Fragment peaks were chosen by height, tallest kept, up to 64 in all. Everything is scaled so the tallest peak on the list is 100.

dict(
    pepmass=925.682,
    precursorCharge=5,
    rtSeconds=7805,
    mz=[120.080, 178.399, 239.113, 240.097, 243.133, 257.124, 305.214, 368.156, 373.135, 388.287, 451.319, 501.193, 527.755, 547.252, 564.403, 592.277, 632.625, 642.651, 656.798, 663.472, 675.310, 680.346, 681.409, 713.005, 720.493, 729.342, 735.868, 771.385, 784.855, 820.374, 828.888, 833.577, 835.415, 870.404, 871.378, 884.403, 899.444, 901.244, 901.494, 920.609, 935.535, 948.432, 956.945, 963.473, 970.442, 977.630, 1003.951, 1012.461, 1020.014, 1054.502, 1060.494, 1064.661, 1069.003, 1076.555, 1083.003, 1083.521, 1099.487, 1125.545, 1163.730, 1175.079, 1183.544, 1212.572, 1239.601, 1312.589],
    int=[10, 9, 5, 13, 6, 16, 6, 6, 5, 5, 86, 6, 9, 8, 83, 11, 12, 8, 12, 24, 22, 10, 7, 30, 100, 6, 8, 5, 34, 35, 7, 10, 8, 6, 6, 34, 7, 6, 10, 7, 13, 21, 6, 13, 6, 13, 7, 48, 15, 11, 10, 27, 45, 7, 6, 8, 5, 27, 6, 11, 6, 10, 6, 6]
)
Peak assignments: y(1)+ 451.319 | y(2)+ 564.403 | y(3)+ 663.472 | y(4)+ 720.493 | y(5)+ 833.577 | y(6)+ 920.609 | y(7)+ 977.630 | y(8)+ 1064.661 | y(9)+ 1163.730 | b(6)+ 1054.502 | b(6)++ 527.755 | b(7)+ 1183.544 | b(7)++ 592.277 | b(8)+ 1312.589 | b(8)++ 656.798 | b(10)++ 784.855 | b(11)++ 820.374 | b(12)++ 884.403 | b(13)++ 948.432 | b(14)++ 1012.461 | b(15)++ 1069.003 | b(16)++ 1125.545 | b(17)++ 1175.079 | b(18)++ 1239.601 | b(10)-H3PO4++ 735.868 | b(11)-H3PO4++ 771.385 | b(12)-H3PO4++ 835.415 | b(13)-H3PO4++ 899.444 | b(14)-H3PO4++ 963.473 | b(14)-NH3++ 1003.951 | b(15)-H3PO4++ 1020.014 | b(15)-NH3++ 1060.494 | b(16)-H3PO4++ 1076.555 | IE internal 243.133 | QQ internal 257.124 | QDE internal 373.135 | EQQD internal 501.193 | imm F 120.080 | intact tag 305.214
Match: [+304.2071]-ANS[+79.9663]HFIEEQQAQQQLIVEQQDEQLELVSGSIGVLK[+304.2071] 99%
Modified residues: a TMTpro tag on the N-terminus, phosphorylation on S3 and a TMTpro tag on K35
Molecular formula: C186[13C]14H326N49[15N]4O69P
Intensity explained: 78%
Backbone bonds with an ion: 21 of 34
Protein's organism: Homo sapiens
Neutral mass: 4623.374 Da
Order taken from the database: A1-I6, Q19-L26

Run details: The sample under study is from Homo sapiens. The study examines the dependency of acute leukemia cells on noncanonical PI3Kγ signaling, including PAK1 as a substrate, and the effects of the PI3Kγ inhibitor eganelisib. These runs are two injections of one TMTpro-18plex multiplexed phosphopeptide-enriched sample, so the conditions are mixed within each run. Proteolytic enzyme: trypsin. Run on Orbitrap Fusion Lumos, fragmented with HCD.